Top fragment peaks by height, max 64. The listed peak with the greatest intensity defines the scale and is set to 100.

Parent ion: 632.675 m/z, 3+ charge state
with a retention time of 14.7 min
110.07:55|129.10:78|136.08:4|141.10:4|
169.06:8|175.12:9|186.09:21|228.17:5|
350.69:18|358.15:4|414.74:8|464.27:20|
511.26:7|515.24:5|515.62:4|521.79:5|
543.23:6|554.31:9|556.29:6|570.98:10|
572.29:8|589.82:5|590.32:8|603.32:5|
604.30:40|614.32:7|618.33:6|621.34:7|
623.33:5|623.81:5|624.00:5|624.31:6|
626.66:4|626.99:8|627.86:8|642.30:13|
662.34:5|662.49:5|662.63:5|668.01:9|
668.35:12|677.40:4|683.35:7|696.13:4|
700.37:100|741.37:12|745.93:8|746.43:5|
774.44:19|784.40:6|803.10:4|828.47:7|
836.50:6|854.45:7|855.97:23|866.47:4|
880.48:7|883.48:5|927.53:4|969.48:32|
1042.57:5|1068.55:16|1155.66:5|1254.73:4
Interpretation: GQYGHVVIDVKPNERGK
Estimated probability: 99%
PTMs: none; Theoretical neutral mass: 1895.0013 Da; Protein match: Elongation factor G (fusA, B2UMU2); Order taken from the database: G1-Q2, N13-K17
Fragment assignments:
110.07  immonium H
129.10  y1-H2O+
136.08  immonium Y
169.06  b2-NH3+
186.09  b2+
228.17  internal-VK
350.69  y6++
358.15  internal-YGH
414.74  y7++
464.27  y8++
515.24  a5+
521.79  y9++
543.23  b5+
570.98  y15+++
589.82  b11-H2O++
590.32  b11-NH3++
603.32  y5+
626.99  precursor-NH3+++
627.86  y11++
642.30  b6+
677.40  y12++
683.35  y6-NH3+
700.37  y6+
741.37  b7+
745.93  y13++
774.44  y14++
828.47  y7+
854.45  b8+
855.97  y15++
927.53  y8+
969.48  b9+
1042.57  y9+
1068.55  b10+
1155.66  y10+
1254.73  y11+

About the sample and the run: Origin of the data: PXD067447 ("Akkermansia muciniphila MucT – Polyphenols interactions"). The material is from Akkermansia muciniphila ATCC BAA-835. Sample details: strain: MucT (ATCC BAA-835); material: cells; medium: basal medium; treatment: vehicle control; time: 12 h. Enzymatic digestion was performed using trypsin. Acquisition details: instrument Orbitrap Exploris 480, fragmentation HCD.